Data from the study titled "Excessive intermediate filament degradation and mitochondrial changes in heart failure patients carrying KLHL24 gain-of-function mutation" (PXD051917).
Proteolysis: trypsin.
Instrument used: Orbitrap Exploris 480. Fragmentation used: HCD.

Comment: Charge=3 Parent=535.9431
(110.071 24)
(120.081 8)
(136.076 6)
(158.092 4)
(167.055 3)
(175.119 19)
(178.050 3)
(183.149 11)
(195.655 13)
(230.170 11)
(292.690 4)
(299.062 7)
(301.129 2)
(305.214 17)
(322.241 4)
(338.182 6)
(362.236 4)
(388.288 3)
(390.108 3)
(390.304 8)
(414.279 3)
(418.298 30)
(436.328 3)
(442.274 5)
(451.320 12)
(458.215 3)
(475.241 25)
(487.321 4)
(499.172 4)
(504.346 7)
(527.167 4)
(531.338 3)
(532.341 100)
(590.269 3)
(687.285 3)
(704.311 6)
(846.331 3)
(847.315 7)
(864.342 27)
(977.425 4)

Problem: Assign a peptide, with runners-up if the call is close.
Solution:
* (+304.21)-INPIC(+57.02)NDHYR (confidence 99%)

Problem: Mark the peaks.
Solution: 175.119 y1, 338.182 y2, 475.241 y3, 590.269 y4, 704.311 y5, 864.342 y6, 977.425 y7, 418.298 b1, 532.341 b2, 158.092 y1-NH3, 458.215 y3-NH3, 687.285 y5-NH3, 846.331 y6-H2O, 847.315 y6-NH3, 390.304 a1, 504.346 a2, 301.129 HY internal, 390.108 C(+57.02)ND internal, 527.167 C(+57.02)NDH internal, 110.071 immonium H, 136.076 immonium Y, 305.214 tag ion

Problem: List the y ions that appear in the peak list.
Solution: y1, y2, y3, y4, y5, y6 and y7.

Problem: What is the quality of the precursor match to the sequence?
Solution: Calculated m/z: 535.9424; error: +1.3 ppm.

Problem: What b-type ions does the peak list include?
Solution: b1 and b2.

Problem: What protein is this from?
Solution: Lymphokine-activated killer T-cell-originated protein kinase (PBK, Q96KB5), residues 66 to 75.